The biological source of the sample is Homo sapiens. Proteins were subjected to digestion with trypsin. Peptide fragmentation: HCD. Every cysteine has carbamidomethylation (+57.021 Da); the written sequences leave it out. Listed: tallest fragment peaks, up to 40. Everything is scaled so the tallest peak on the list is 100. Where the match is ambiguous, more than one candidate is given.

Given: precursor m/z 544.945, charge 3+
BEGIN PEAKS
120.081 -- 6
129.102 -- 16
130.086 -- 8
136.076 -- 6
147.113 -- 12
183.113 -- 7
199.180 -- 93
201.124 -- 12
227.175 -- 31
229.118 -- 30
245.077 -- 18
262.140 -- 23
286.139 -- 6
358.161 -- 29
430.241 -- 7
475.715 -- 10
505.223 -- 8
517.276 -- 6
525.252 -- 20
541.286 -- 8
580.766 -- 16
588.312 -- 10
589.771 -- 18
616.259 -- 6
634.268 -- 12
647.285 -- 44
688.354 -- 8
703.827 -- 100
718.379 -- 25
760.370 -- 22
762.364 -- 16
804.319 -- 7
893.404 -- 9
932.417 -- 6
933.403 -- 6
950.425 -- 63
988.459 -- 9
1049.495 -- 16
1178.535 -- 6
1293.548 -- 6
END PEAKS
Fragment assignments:
* 147.11 = y1
* 262.14 = y2
* 505.22 = y4
* 634.27 = y5
* 762.36 = y6
* 893.40 = y7
* 950.43 = y8
* 475.72 = y8^2+
* 1049.50 = y9
* 525.25 = y9^2+
* 1178.54 = y10
* 589.77 = y10^2+
* 647.29 = y11^2+
* 703.83 = y12^2+
* 760.37 = y13^2+
* 227.18 = b2
* 129.10 = y1-H2O
* 130.09 = y1-NH3
* 616.26 = y5-H2O
* 932.42 = y8-H2O
* 933.40 = y8-NH3
* 580.77 = y10-H2O^2+
* 199.18 = a2
* 201.12 = internal LD-CO
* 229.12 = internal LD
* 245.08 = internal DQ(deam)
* 286.14 = internal Q(deam)VG
* 358.16 = internal LDQ(deam)
Possible peptides: {"LLLDQ(deam)VGMKENEDK": "99%"}
Modified residues: deamidation on Q5; Molecular formula: C69H117N17O26S; From protein: Natural cytotoxicity triggering receptor 3 ligand 1 (NCR3LG1, Q68D85); Residues whose order the peaks leave open: N11-E12